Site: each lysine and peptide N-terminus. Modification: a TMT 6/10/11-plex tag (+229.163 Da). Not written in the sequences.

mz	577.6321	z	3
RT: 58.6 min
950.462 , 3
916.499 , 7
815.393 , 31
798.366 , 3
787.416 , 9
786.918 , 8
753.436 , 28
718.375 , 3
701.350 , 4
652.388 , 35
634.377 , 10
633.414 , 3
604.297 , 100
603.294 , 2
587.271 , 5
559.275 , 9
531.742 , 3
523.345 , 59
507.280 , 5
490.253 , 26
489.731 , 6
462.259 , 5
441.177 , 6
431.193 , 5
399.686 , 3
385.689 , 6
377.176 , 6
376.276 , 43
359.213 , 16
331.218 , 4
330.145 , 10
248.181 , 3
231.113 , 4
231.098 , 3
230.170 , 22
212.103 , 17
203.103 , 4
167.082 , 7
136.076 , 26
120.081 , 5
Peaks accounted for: 376.276 y1 +K, 523.345 y2 +F, 652.388 y3 +E, 753.436 y4 +T, 916.499 y5 +Y, 359.213 b1 +E, 490.253 b2 +M, 604.297 b3 +N, 701.350 b4 +P, 815.393 b5 +N, 634.377 y3-H2O, 587.271 b3-NH3, 798.366 b5-NH3, 331.218 a1, 462.259 a2, 203.103 TE-CO internal, 212.103 NP internal, 231.098 TE internal, 120.081 immonium F, 136.076 immonium Y, 230.170 tag ion
What it could be:
1. EMNPNYTEFK: 0.99
Molecular formula: C72[13C]8H121N15[15N]2O23S
Monoisotopic mass: 1729.8751 Da
Mass error: -0.4 ppm
Cleavages seen: 9 of 9
Residues whose order the peaks leave open: none

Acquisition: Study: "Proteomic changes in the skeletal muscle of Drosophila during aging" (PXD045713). The analysed material came from Drosophila melanogaster. Conditions of this sample: run type: fraction series; strain: w1118; material: thorax (skeletal muscle), male; mixed conditions: age 1 week and 8 weeks; fraction: 12. Peptides were generated by digestion with trypsin. These are HCD spectra acquired on Orbitrap Fusion.